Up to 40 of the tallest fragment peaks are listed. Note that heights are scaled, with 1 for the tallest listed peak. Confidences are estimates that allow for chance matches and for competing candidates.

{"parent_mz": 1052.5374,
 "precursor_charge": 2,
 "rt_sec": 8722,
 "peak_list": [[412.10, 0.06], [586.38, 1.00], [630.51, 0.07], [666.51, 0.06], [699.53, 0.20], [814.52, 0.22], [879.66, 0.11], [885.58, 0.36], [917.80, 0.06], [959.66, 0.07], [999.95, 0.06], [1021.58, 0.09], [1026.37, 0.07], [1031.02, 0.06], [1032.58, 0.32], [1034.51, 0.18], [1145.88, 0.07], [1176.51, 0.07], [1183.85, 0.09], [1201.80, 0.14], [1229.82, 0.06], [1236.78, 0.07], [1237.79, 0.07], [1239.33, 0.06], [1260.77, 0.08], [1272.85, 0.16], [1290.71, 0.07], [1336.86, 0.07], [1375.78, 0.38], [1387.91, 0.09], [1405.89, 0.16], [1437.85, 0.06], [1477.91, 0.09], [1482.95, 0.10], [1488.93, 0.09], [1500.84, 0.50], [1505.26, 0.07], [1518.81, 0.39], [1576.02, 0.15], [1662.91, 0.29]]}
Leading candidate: ATIGVSSIDDLFADIPENVK 0.90
Theoretical neutral mass: 2103.0736 Da
Mass error: -6.3 ppm
Intensity explained: 74%
Protein: Probable glycine dehydrogenase (decarboxylating) subunit 1 (gcvPA, P54376)
Residues: 18-37
Observed mass: 2103.060 Da
Peptide ends: one end was not made by the enzyme
Residues the ladder does not order: A1-V5, P16-K20
Fragment assignments: y5 at 586.38; y6 at 699.53; y7 at 814.52; y8 at 885.58; b10 at 959.66; y9 at 1032.58; y10 at 1145.88; b12-H2O at 1201.80; y11 at 1260.77; b13-H2O at 1272.85; b13 at 1290.71; y12 at 1375.78; b14-H2O at 1387.91; b14 at 1405.89; y13 at 1488.93; b15-H2O at 1500.84; b15 at 1518.81; y14 at 1576.02; y15 at 1662.91

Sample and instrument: Organism of origin: Bacillus subtilis subsp. subtilis str. 168. Sample conditions: strain: 168 trp+; material: cells; extract: trypsin digest; method: LTQ Orbitrap Elite, CID. Enzyme: trypsin. Method used for fragmentation: CID. Fragment m/z values are accurate only to about 0.5.